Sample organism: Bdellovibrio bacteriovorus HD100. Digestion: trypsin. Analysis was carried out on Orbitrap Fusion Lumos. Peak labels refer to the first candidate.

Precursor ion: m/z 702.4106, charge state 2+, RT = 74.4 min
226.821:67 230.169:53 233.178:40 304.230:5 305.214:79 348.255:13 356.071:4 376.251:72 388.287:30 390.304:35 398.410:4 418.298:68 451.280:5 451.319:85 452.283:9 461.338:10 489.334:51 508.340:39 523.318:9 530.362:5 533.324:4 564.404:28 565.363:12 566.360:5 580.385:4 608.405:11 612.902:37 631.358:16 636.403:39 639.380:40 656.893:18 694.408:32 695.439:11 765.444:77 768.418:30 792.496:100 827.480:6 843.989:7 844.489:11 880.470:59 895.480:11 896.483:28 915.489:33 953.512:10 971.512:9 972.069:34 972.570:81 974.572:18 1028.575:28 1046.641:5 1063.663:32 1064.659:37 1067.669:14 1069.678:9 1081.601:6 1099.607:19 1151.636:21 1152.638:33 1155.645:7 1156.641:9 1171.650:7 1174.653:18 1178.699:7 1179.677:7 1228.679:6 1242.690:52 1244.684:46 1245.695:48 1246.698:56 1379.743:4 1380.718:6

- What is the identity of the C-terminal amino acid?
  Lysine, symbol K.

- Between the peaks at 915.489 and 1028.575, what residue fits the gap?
  Taking the difference yields 113.086, in agreement with leucine or isoleucine (L/I), residue mass 113.084.

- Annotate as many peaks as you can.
  451.319 is y1 +K[TMTpro], 508.340 is y2 +G, 639.380 is y3 +M, 768.418 is y4 +E, 915.489 is y5 +F, 1028.575 is y6 +L, 376.251 is b1 +[TMTpro]-A, 489.334 is b2 +L, 636.403 is b3 +F, 765.444 is b4 +E, 896.483 is b5 +M, 953.512 is b6 +G, 348.255 is a1, 461.338 is a2, 608.405 is a3, 305.214 is cleaved tag

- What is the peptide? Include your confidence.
  - [TMTpro]-ALFEMGK[TMTpro] - 99%

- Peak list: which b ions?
  b1, b2, b3, b4, b5 and b6.